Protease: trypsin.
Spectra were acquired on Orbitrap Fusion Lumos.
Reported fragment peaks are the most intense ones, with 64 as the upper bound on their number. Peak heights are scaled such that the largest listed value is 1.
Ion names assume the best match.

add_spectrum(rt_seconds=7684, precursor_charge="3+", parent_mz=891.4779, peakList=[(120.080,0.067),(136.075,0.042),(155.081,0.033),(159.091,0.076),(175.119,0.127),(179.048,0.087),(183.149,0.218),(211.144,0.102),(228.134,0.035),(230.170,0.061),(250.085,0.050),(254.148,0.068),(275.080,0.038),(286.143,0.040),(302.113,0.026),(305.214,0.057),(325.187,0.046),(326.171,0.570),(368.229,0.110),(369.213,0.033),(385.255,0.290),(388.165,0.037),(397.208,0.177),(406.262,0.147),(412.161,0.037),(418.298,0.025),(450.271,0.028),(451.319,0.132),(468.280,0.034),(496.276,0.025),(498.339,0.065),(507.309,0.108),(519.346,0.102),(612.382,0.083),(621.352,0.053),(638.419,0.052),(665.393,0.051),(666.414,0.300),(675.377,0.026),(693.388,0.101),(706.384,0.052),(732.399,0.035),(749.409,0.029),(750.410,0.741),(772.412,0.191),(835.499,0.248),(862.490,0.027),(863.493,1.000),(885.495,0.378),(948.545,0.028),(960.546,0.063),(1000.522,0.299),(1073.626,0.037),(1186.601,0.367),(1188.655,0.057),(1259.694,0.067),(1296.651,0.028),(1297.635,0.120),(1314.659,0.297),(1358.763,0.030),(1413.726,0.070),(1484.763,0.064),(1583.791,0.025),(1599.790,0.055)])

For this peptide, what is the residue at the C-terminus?
Arginine, written R.

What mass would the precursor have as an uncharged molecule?
The calculation (m/z − 1.00728) × 3 returns 2671.412 Da.

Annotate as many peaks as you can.
175.119 → y1
385.255 → y3
498.339 → y4
612.382 → y5
772.412 → y6
885.495 → y7
1000.522 → y8
1186.601 → y9
1314.659 → y10
1413.726 → y11
1484.763 → y12
1599.790 → y13
406.262 → b1
507.309 → b2
693.388 → b3
750.410 → b4
863.493 → b5
960.546 → b6
1073.626 → b7
1188.655 → b8
1259.694 → b9
1358.763 → b10
368.229 → y3-NH3
1296.651 → y10-H2O
1297.635 → y10-NH3
675.377 → b3-H2O
732.399 → b4-H2O
665.393 → a3
835.499 → a5
183.149 → LP-CO internal
211.144 → LP internal
228.134 → VQ internal
275.080 → C(+57.02)N internal
302.113 → WD internal
325.187 → NLP internal
326.171 → PID internal
388.165 → IC(+57.02)N internal
397.208 → PIDA internal
496.276 → PIDAV internal
159.091 → imm W
305.214 → cleaved tag

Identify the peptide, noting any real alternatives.
  (+304.21)-TTWGLPIDAVQWDIC(+57.02)NLPLR, probability 0.99

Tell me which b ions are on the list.
b1, b2, b3, b4, b5, b6, b7, b8, b9 and b10.

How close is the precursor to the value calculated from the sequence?
Calc. m/z 891.4778, error +0.1 ppm.